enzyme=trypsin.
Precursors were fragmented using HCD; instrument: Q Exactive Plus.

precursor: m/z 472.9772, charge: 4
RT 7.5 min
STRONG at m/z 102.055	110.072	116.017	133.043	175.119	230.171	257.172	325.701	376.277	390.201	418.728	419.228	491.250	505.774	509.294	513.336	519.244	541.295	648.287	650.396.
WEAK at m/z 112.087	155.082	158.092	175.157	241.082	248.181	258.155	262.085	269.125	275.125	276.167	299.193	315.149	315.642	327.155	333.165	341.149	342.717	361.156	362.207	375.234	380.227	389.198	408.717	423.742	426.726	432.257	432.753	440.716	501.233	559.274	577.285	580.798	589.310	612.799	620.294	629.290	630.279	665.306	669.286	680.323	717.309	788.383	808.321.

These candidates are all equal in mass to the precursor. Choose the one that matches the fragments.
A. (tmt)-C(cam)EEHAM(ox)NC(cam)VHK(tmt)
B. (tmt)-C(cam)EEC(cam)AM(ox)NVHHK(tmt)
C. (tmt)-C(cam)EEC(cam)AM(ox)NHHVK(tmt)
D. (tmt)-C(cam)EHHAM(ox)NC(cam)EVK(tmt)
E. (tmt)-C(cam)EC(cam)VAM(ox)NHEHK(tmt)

Best fit: B

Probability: 0.99
Fragment matches: y2 (513.336); b2 (519.244); b1 (390.201); intact tag (230.171); y1 (376.277); b3 (648.287); immonium H (110.072); y7-CH4SO^2 (509.294); y3^2 (325.701); immonium C(cam) (133.043); immonium E (102.055); y3 (650.396); y6^2 (505.774); y7^2 (541.295); y2^2 (257.172); a2 (491.250); y5^2 (432.257); a1 (362.207); a3 (620.294); b3-H2O (630.279); y4^2 (375.234); b2-H2O (501.233); internal M(ox)N (262.085); internal M(ox)NV (361.156); b4 (808.321); y8-NH3^2 (612.799); internal HH (275.125); y5-NH3^2 (423.742)